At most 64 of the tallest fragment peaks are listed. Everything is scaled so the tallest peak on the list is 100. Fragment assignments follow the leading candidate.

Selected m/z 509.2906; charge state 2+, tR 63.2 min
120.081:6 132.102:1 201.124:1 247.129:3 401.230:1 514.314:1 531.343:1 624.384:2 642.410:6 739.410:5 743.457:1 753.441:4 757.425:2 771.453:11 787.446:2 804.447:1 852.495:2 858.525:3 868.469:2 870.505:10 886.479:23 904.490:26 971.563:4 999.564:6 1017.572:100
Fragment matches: 132.102 is y1+, 247.129 is y2+, 870.505 is y7+, 401.230 is b3+, 514.314 is b4+, 642.410 is b5+, 771.453 is b6+, 886.479 is b7+, 852.495 is y7-H2O+, 753.441 is b6-H2O+, 868.469 is b7-H2O+, 743.457 is a6+, 1017.572 is parent+, 624.384 is internal PRLKE, 739.410 is internal PRLKED, 120.081 is imm. F
Ranked matches:
1) FPRLKEDL	99%
PTMs: none | Formula: C47H76N12O13 | Error: +1.1 ppm | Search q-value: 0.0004 | From protein: Apolipoprotein L6 (APOL6, Q9BWW8) | Organism: Homo sapiens | Order not fixed by the main ion series: P2-R3

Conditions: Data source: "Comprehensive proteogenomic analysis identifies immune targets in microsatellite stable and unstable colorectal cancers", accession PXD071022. Source species: Homo sapiens. The sample: material: primary tumor tissue (colon); clinical group: colorectal adenocarcinoma; extract: HLA class I peptides (W6/32 immunoprecipitation). Enzyme: none (no digestion step). The mass spectrometer used for acquisition was Orbitrap Ascend.